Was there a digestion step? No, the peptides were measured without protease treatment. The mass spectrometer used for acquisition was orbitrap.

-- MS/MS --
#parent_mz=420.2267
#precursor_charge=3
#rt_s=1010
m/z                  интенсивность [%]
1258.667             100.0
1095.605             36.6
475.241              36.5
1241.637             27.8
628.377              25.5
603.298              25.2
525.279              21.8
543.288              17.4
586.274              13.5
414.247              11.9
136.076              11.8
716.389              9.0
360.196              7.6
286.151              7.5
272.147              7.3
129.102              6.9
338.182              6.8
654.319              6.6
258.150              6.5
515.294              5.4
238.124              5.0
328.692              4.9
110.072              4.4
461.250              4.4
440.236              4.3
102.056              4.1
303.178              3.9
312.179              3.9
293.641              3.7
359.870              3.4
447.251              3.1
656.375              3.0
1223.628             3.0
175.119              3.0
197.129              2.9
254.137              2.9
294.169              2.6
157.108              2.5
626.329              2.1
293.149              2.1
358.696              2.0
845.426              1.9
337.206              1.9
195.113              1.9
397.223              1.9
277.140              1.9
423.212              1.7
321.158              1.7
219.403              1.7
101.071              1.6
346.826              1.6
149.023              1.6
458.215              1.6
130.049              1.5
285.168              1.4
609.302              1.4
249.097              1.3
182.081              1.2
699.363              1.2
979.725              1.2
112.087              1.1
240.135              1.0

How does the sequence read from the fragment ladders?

The precursor m/z of 420.2267 at charge 3+ translates to a neutral mass of 1257.658 Da.

y ions read from the C-terminal end; the starting point is water plus a proton (19.018):
y1 182.081: +163.063 = Y
y2 338.182: +156.101 = R
y3 475.241: +137.059 = H
y4 603.298: +128.057 = Q
y5 716.389: +113.091 = L/I
y6 845.426: +129.037 = E
Mass difference, last y ion to MH+: 413.24 = a gap of unknown composition

b ladder, starting at 1.007 for a proton, read from the N-terminus:
b2 286.151: +285.144 = a gap consistent with E + R, or V + W
b3 414.247: +128.096 = K
b4 543.288: +129.041 = E
b5 656.375: +113.087 = L/I

These steps get as far as <285.144>KELQHRY, leaving the gaps open. L stands for leucine or isoleucine, which have the same mass.

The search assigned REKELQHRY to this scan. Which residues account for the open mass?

- RE: calculated 285.144, observed 285.144
Total: 1257.658 Da calculated, 1257.658 Da from the precursor.

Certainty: 99%
Labelled peaks: 182.081 = y1 | 338.182 = y2 | 475.241 = y3 | 238.124 = y3++ | 603.298 = y4 | 716.389 = y5 | 358.696 = y5++ | 845.426 = y6 | 423.212 = y6++ | 286.151 = b2 | 414.247 = b3 | 543.288 = b4 | 272.147 = b4++ | 656.375 = b5 | 328.692 = b5++ | 461.250 = b7++ | 321.158 = y2-NH3 | 458.215 = y3-NH3 | 586.274 = y4-NH3 | 293.641 = y4-NH3++ | 699.363 = y5-NH3 | 397.223 = b3-NH3 | 525.279 = b4-H2O | 515.294 = a4 | 628.377 = a5 | 1258.667 = parent | 294.169 = int HR | 101.071 = Imm-Q | 102.056 = Imm-E | 110.072 = Imm-H | 112.087 = Imm-R-NH3 | 136.076 = Imm-Y